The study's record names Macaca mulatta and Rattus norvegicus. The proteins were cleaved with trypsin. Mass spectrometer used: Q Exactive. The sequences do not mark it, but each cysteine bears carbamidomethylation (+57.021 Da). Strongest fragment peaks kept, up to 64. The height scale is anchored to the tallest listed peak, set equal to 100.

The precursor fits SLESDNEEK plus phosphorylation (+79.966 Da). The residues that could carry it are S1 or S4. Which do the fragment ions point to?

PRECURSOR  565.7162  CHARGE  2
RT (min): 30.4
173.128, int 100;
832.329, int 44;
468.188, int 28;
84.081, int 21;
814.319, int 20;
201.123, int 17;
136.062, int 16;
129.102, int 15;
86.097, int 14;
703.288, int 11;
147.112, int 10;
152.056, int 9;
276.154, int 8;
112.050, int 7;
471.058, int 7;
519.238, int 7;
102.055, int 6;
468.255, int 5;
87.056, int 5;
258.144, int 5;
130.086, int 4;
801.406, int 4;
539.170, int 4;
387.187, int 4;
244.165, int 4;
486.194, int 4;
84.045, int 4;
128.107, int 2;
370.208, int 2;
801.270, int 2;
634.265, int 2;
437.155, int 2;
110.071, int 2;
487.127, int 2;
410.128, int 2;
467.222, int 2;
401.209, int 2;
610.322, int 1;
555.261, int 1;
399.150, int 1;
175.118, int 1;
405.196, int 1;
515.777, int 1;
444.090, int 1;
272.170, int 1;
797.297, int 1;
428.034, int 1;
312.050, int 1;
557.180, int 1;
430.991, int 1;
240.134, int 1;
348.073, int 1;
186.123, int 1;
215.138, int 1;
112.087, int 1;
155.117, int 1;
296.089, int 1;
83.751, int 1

b2 at 201.123 and y6 at 801.270: consistent with S4, not with S1. The peptide is SLES[Phospho]DNEEK; the site is S4.

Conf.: 99%
Fragment ions: 173.128 is a2 | 832.329 is y7-H3PO4 | 84.081 is immonium K-NH3 | 201.123 is b2 | 129.102 is y1-H2O | 86.097 is immonium L/I | 703.288 is y6-H3PO4 | 147.112 is y1 | 276.154 is y2 | 519.238 is y4 | 102.055 is immonium E | 87.056 is immonium N | 258.144 is y2-H2O | 130.086 is y1-NH3 | 387.187 is y3-H2O | 84.045 is immonium E-H2O | 801.270 is y6 | 634.265 is y5 | 410.128 is int. LES[Phospho] | 405.196 is y3